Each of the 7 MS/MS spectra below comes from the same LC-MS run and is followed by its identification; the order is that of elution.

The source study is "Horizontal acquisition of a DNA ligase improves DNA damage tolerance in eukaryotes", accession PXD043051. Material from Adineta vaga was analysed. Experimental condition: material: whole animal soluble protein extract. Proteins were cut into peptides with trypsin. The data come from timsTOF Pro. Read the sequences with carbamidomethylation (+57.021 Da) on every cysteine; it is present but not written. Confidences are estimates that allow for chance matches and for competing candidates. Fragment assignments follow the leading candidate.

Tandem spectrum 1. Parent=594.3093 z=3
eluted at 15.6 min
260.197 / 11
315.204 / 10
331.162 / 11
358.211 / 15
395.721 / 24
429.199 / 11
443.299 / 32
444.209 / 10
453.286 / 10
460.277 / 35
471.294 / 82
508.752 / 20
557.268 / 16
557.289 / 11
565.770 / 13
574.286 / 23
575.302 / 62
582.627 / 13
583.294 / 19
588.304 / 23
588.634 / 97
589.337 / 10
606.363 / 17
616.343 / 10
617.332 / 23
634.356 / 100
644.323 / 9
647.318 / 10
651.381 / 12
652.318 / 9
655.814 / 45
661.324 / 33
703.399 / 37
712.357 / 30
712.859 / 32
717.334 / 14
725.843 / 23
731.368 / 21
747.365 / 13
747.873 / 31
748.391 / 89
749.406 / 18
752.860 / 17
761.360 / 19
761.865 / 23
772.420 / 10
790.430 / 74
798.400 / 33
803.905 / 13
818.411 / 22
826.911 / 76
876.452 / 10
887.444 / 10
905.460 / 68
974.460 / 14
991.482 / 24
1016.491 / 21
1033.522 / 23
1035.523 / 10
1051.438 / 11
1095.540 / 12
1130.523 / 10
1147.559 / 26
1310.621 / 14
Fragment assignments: 260.197 = y2, 331.162 = int(DSK), 358.211 = b4, 395.721 = y7^2, 429.199 = int(DEAL), 443.299 = a5, 444.209 = int(KDEA), 453.286 = b5-H2O, 460.277 = y4, 471.294 = b5, 508.752 = y9-NH3^2, 557.289 = y5-H2O, 565.770 = y10-NH3^2, 574.286 = y10^2, 575.302 = y5, 588.304 = precursor-H2O^3, 588.634 = precursor-NH3^3, 606.363 = a6, 616.343 = b6-H2O, 617.332 = b6-NH3, 634.356 = b6, 652.318 = b12-H2O^2, 655.814 = y11^2, 661.324 = b12^2, 703.399 = y6, 712.357 = y12^2, 712.859 = y12^2 iso1, 717.334 = b13-NH3^2, 725.843 = b13^2, 731.368 = b7-NH3, 747.873 = y13^2, 748.391 = b7, 761.360 = b14^2, 761.865 = b14^2 iso1, 772.420 = y7-H2O, 790.430 = y7, 798.400 = y14^2, 826.911 = y15^2, 876.452 = b8, 887.444 = y8-H2O, 905.460 = y8, 974.460 = b9-NH3, 991.482 = b9, 1016.491 = y9-NH3, 1033.522 = y9, 1130.523 = y10-NH3, 1147.559 = y10, 1310.621 = y11
What it could be:
  KGTALYNQDSKDEALK, probability 99%
Residues whose order the peaks leave open: L15-K16

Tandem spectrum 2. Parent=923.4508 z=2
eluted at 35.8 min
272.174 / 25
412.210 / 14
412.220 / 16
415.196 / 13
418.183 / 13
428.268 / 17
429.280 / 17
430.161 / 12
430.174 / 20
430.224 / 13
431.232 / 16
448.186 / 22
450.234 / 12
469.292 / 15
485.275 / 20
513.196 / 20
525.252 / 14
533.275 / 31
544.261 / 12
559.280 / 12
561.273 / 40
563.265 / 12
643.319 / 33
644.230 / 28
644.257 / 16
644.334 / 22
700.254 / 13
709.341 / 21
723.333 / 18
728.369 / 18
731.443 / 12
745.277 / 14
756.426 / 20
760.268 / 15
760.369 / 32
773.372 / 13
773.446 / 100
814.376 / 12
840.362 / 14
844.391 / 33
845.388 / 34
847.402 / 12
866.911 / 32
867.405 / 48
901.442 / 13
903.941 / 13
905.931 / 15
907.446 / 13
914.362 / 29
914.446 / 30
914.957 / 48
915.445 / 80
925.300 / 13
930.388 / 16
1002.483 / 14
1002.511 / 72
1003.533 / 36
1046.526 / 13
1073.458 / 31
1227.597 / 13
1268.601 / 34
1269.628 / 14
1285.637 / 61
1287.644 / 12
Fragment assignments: 272.174 = y2, 412.220 = b4-H2O, 428.268 = y3, 430.161 = int(ADNE), 430.224 = b4, 448.186 = int(SQTM), 533.275 = a5, 559.280 = y9^2, 561.273 = b5, 643.319 = y11^2, 814.376 = y14-H2O^2, 844.391 = b8, 845.388 = b8 iso1, 866.911 = y15^2, 867.405 = y15^2 iso1, 914.446 = precursor-H2O^2, 1002.511 = y8, 1268.601 = y11-NH3, 1285.637 = y11
What it could be:
  ISQTMPADNEMISRPR, probability 90%
Residues whose order the peaks leave open: S2-T4, P6-A7, N9-S13, P15-R16

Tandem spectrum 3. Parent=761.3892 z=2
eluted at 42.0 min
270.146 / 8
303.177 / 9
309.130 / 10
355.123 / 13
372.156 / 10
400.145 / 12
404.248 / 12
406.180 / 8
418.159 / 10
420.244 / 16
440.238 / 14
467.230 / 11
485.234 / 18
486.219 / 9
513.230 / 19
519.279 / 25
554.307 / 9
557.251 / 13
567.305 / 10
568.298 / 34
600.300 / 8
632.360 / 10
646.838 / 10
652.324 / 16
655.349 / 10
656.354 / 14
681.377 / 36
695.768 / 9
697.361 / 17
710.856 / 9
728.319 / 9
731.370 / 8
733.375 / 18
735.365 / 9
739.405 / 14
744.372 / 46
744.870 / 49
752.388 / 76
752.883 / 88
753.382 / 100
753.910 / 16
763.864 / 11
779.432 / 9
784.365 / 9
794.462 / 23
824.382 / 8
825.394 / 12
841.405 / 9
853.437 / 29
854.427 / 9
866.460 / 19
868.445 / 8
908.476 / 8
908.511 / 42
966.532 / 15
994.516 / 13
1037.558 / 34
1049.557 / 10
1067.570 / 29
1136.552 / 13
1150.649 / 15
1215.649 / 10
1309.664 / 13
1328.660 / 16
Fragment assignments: 303.177 = y2, 355.123 = b3-NH3, 372.156 = b3, 440.238 = y3, 467.230 = b4-H2O, 485.234 = b4, 486.219 = int(NELE), 519.279 = y8^2, 567.305 = y9-NH3^2, 568.298 = y4, 681.377 = y5, 697.361 = y11^2, 728.319 = b6, 752.388 = precursor-H2O^2, 752.883 = precursor-NH3^2, 753.382 = precursor-NH3^2 iso1, 794.462 = y6, 824.382 = b7-NH3, 841.405 = b7, 908.511 = y7, 1037.558 = y8, 1150.649 = y9
What it could be:
  QNELENLIQHQR, probability 99%
Residues whose order the peaks leave open: N2-E3, Q11-R12
Likely interfering peptide: GHNFTLNATFSSVK (2+), giving 309.130 = b3, 420.244 = y4, 557.251 = b5, 739.405 = y7, 853.437 = y8, 966.532 = y9, 1067.570 = y10

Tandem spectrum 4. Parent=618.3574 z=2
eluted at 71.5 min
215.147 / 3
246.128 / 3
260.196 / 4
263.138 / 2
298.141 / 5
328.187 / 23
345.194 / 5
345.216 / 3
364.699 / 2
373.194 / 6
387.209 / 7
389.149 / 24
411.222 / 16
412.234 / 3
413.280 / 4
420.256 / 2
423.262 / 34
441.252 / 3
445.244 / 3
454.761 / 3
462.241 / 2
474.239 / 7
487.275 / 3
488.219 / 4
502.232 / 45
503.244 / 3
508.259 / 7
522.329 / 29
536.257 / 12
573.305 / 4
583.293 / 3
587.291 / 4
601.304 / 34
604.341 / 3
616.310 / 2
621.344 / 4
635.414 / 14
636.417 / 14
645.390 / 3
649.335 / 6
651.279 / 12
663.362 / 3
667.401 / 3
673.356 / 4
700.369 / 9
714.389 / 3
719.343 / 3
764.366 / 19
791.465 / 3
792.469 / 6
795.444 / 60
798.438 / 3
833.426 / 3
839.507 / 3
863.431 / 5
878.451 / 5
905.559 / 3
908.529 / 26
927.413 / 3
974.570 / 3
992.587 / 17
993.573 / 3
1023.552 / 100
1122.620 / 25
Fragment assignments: 260.196 = y2, 263.138 = int(VY), 328.187 = b3, 387.209 = int(ICI), 389.149 = int(DIC), 423.262 = y3, 454.761 = y7^2, 488.219 = int(VDIC), 502.232 = int(DICI), 522.329 = y4, 536.257 = int(CIVY), 573.305 = a5, 583.293 = b5-H2O, 601.304 = b5, 635.414 = y5, 714.389 = b6, 795.444 = y6, 908.529 = y7, 1023.552 = y8, 1122.620 = y9
What it could be:
  IVDICIVYLK, probability 99%
Residues whose order the peaks leave open: L9-K10

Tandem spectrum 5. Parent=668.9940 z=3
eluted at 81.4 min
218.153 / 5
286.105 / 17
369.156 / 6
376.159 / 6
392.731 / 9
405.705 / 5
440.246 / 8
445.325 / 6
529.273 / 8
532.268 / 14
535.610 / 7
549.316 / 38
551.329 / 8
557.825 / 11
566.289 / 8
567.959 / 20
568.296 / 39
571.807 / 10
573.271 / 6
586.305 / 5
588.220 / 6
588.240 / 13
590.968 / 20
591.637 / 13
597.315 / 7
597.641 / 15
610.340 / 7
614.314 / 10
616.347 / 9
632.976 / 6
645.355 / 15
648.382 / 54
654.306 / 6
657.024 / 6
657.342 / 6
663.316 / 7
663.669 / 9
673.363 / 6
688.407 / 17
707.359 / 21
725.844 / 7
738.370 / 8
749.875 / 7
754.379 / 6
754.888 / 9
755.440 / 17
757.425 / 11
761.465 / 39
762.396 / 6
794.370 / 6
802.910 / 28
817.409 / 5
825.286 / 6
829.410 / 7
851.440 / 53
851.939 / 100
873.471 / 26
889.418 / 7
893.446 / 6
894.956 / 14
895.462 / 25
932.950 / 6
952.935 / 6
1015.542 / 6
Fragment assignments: 286.105 = b3-H2O, 532.268 = y6, 549.316 = y11-NH3^2, 557.825 = y11^2, 567.959 = y16^3, 568.296 = y16^3 iso1, 645.355 = y7, 663.316 = precursor-NH3^3, 754.379 = y14^2, 802.910 = y15^2, 851.440 = y16^2, 851.939 = y16^2 iso1, 873.471 = y9, 894.956 = y17^2, 895.462 = y17^2 iso1
What it could be:
  DTSPPYDDLKDIIEAAGGK, probability 90%
Residues whose order the peaks leave open: D1-T2, Y6-D8, L9-K10, D11-I12, E14-K19

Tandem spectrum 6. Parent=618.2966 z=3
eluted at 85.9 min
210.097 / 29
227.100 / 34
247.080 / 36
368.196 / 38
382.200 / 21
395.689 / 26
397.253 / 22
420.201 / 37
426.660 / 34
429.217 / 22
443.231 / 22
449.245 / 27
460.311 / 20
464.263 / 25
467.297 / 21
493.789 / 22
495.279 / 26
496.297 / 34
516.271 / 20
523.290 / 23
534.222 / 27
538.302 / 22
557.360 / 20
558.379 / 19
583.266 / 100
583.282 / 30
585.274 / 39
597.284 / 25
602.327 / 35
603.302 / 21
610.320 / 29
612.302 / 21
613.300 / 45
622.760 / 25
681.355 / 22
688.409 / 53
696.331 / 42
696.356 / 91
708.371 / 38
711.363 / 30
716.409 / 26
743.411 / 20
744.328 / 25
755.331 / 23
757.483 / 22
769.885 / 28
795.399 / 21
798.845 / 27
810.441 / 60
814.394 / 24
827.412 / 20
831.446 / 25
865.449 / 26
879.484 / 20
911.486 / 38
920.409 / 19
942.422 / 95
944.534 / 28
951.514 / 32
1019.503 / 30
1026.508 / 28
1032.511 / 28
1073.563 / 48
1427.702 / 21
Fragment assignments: 420.201 = y4, 583.266 = y5, 612.302 = b6, 696.356 = y6, 711.363 = b7, 795.399 = b8-NH3, 911.486 = b9, 942.422 = y8, 1026.508 = b10
What it could be:
  DTPIGQVTVDMIYGGMR, probability 90%
Residues whose order the peaks leave open: D1-Q6, T8-V9, G14-R17

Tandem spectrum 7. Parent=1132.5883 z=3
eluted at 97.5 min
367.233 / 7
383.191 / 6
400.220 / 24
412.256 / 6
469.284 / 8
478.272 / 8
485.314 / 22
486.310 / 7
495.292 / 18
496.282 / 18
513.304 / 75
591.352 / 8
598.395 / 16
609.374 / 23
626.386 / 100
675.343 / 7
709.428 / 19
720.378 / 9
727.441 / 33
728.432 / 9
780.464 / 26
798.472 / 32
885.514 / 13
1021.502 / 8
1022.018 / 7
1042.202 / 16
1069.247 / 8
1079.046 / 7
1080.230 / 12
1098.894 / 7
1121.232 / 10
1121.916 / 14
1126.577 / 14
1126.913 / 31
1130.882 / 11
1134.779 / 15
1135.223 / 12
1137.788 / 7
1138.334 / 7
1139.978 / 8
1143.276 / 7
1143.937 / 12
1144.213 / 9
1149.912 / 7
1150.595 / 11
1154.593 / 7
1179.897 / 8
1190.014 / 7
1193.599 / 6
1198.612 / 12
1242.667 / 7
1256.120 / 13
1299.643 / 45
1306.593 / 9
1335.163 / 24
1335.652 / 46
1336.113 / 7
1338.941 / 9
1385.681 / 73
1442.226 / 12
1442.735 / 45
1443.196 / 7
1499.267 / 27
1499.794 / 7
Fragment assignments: 383.191 = b4-NH3, 400.220 = b4, 412.256 = int(GIQL), 495.292 = b5-H2O, 496.282 = b5-NH3, 513.304 = b5, 598.395 = a6, 626.386 = b6, 709.428 = b7-H2O, 720.378 = y6, 727.441 = b7, 780.464 = b8-H2O, 798.472 = b8, 885.514 = b9, 1042.202 = y27^3, 1126.577 = precursor-H2O^3, 1126.913 = precursor-NH3^3, 1198.612 = y20^2, 1242.667 = b12, 1256.120 = y21^2, 1299.643 = y22^2, 1335.163 = y23^2, 1385.681 = y24^2, 1442.226 = y25^2
What it could be:
  TGIQLLTASDELIETLEDHQVQLQNMLQSK, probability 90%
Residues whose order the peaks leave open: T1-I3, E11-L12, I13-Q24, N25-K30